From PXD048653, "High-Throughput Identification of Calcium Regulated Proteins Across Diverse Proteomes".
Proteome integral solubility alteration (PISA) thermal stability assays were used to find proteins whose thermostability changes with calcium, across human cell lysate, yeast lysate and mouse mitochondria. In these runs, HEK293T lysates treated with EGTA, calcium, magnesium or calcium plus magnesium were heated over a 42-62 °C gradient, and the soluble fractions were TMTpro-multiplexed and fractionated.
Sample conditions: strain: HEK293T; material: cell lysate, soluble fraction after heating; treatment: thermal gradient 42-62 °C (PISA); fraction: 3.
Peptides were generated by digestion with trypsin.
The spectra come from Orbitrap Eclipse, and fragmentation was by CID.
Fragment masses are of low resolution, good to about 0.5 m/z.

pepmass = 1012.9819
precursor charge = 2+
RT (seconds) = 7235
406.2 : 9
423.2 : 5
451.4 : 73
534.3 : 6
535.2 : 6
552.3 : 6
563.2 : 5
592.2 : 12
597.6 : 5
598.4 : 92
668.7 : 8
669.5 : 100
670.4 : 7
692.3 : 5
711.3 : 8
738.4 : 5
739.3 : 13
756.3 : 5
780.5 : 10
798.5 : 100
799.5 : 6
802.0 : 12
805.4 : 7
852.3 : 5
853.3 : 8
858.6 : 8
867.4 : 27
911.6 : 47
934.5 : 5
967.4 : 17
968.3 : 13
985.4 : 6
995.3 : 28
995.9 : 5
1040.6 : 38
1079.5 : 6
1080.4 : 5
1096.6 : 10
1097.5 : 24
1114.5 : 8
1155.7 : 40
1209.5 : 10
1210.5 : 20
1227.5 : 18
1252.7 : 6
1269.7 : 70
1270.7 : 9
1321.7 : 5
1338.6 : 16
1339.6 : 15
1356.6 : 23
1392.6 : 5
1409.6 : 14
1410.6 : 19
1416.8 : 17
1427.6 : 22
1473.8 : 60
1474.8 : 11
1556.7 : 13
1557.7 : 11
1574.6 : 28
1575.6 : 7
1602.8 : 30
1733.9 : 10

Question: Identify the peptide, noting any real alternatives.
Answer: QYMEGFNDELEAFK(tmtpro)
Assignment confidence: 0.99
Alternatives: none

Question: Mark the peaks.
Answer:
669.5 y3
798.5 y4
598.4 y2
451.4 y1
1269.7 y8
1473.8 y10
911.6 y5
1155.7 y7
1040.6 y6
1602.8 y11
1574.6 b13
867.4 y12^2+
1097.5 b9-17
1356.6 b11
1427.6 b12
1210.5 b10-17
1410.6 b12-17
1227.5 b10
967.4 b8-18
1416.8 y9
1338.6 b11-18
1409.6 b12-18
739.3 b6-17
1556.7 b13-18
968.3 b8-18 M+1
592.2 b5-17
802.0 y11^2+
1474.8 y10 M+1
1209.5 b10-18
1733.9 y12
780.5 y4-18
406.2 b3-17
1270.7 y8 M+1
858.6 y12-18^2+
853.3 b7-17
1114.5 b9
1575.6 b13 M+1
670.4 y3 M+1
534.3 b4-18
799.5 y4 M+1
552.3 b4
985.4 b8
1252.7 y8-17
738.4 b6-18
852.3 b7-18
423.2 b3
756.3 b6

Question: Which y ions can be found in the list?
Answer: y1, y2, y3, y4, y5, y6, y7, y8, y9, y10, y11 and y12.

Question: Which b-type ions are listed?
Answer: b3, b4, b6, b8, b9, b10, b11, b12 and b13.